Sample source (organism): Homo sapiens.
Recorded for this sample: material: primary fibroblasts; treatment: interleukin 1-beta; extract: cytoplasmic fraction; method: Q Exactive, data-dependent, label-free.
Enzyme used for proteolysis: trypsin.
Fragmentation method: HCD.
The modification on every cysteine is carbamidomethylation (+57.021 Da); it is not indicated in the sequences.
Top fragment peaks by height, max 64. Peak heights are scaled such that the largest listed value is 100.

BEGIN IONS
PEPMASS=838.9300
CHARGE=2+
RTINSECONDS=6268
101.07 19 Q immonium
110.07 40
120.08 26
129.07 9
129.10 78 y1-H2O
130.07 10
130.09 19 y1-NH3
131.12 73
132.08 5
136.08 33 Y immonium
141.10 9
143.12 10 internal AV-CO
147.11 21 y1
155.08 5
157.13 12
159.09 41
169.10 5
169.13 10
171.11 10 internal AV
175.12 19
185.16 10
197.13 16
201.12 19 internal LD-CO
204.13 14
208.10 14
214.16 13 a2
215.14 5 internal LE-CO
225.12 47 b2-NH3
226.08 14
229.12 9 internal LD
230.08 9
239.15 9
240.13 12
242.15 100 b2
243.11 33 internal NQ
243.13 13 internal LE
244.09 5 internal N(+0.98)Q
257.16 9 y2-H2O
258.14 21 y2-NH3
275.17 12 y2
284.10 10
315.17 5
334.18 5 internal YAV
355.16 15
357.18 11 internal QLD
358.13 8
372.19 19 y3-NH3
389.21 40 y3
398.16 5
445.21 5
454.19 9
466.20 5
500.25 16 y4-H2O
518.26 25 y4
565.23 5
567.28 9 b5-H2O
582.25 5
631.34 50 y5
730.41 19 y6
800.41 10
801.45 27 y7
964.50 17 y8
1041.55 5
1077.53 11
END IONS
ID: LQLDN(+0.98)QYAVLENQK (prob. 50%); or LQLDNQ(+0.98)YAVLENQK (prob. 45%)
Taxon: Homo sapiens